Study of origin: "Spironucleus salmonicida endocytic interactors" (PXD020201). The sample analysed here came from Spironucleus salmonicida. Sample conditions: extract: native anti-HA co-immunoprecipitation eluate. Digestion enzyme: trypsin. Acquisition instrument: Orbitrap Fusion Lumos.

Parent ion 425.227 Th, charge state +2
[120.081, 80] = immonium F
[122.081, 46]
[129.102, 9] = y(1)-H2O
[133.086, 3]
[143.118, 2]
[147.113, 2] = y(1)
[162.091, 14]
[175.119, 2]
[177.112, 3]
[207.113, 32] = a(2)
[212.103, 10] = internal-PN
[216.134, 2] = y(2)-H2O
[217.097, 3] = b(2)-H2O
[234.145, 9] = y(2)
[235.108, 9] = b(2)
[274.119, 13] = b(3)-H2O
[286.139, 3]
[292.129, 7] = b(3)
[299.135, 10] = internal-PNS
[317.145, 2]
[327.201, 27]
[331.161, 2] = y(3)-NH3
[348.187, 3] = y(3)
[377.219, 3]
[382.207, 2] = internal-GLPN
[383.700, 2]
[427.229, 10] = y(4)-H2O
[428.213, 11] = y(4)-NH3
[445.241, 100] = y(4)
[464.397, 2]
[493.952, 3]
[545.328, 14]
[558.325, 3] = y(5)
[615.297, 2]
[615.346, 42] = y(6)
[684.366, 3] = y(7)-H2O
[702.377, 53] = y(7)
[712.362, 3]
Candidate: FSGLPNSK
How sure: 0.99
Calculated mass: 848.4392 Da | Bonds covered: 7 of 7 | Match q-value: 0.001 | Source protein: CCT-beta (SS50377_19164, V6LCP1) | Neutral mass: 848.439 Da